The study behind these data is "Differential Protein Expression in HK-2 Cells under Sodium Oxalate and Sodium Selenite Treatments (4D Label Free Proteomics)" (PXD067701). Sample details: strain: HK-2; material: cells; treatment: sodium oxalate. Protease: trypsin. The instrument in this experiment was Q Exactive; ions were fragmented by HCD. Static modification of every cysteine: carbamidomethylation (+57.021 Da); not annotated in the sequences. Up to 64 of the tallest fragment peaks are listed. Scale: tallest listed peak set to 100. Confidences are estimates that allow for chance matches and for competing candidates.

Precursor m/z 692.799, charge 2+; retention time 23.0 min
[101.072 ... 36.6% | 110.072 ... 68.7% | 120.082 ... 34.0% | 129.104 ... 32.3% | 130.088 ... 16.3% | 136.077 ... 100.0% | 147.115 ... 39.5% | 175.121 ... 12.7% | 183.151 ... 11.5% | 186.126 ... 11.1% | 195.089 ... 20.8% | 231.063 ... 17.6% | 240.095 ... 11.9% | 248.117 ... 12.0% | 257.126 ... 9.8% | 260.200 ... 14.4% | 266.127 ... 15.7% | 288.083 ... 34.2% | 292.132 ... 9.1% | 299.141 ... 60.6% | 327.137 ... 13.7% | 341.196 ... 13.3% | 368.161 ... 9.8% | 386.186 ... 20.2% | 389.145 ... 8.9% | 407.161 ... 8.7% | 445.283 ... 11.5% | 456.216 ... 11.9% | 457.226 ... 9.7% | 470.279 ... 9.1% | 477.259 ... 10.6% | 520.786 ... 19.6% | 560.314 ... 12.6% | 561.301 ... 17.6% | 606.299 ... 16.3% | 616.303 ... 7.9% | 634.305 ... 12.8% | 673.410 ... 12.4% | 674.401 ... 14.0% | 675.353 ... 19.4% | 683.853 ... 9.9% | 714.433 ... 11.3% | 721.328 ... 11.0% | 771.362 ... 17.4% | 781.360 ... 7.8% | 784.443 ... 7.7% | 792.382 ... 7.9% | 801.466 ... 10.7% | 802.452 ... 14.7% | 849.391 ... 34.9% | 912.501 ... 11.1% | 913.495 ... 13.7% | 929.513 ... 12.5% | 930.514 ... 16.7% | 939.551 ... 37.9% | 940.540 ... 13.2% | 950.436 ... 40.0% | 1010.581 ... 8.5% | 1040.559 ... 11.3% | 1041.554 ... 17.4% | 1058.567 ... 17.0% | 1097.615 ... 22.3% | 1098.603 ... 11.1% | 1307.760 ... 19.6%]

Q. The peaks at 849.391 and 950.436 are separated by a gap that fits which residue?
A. A gap of 101.045 fits threonine (T), residue mass 101.048.

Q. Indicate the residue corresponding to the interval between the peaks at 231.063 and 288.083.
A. The separation is 57.020, consistent with glycine (G) at residue mass 57.021.

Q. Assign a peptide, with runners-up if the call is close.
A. DDGFTGADCGELK
ID confidence: 0.99

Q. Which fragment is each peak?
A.
- y9, 950.44
- y1, 147.12
- y8, 849.39
- b3, 288.08
- Imm-F, 120.08
- y1-H2O, 129.10
- b2, 231.06
- y5, 606.30
- y1-NH3, 130.09
- y2, 260.20
- y6, 721.33

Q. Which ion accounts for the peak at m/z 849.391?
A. The ion y8 accounts for m/z 849.391: the last 8 residues (GADCGELK), charge 1+.

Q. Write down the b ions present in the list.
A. b2 and b3.

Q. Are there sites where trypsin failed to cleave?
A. No site was missed.